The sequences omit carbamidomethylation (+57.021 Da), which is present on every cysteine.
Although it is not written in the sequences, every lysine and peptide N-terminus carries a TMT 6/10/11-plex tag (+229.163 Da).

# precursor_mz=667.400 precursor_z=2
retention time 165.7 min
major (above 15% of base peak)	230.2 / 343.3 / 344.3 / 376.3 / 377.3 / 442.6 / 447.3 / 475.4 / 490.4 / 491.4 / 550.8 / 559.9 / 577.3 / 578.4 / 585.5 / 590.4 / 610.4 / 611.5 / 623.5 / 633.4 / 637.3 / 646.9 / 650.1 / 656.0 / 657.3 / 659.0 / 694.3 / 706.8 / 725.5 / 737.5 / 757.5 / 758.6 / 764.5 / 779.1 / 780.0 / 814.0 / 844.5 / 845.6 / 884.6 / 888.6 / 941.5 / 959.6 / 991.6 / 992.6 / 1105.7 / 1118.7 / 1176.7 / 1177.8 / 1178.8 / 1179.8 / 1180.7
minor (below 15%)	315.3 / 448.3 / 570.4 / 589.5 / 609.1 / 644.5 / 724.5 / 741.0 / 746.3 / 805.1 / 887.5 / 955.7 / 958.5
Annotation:
m/z 376.3: y_1 +K
m/z 447.3: y_2 +A
m/z 610.4: y_3 +Y
m/z 757.5: y_4 +F
m/z 844.5: y_5 +S
m/z 991.6: y_6 +F
m/z 343.3: b_1 +L
m/z 490.4: b_2 +F
m/z 577.3: b_3 +S
m/z 724.5: b_4 +F
m/z 887.5: b_5 +Y
m/z 958.5: b_6 +A
m/z 315.3: a_1
m/z 377.3: y_1 iso1
m/z 448.3: y_2 iso1
Sequence: LFSFYAK
Match probability: 0.99
PTMs: only the fixed ones | Elemental formula: C61[13C]8H102N10[15N]2O14 | Calculated mass: 1332.7848 Da | Cleavages seen: 6 of 6 | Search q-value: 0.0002 | Species: Homo sapiens | Order not shown by the fragments: none

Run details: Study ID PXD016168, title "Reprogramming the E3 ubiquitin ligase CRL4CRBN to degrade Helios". In terms of species, the sample is from Homo sapiens. Experimental condition: run type: fraction series; strain: Jurkat; material: cells; health: T-cell acute lymphoblastic leukemia cell line; time: 4 hours; tmt channels: vehicle (DMSO) x3, ALV1 1 µM, ALV2 1 µM; fraction: 18. Digestion protease: trypsin. Note that the data were acquired on Orbitrap Fusion Lumos with CID fragmentation. Fragment masses are of low resolution, good to about 0.5 m/z.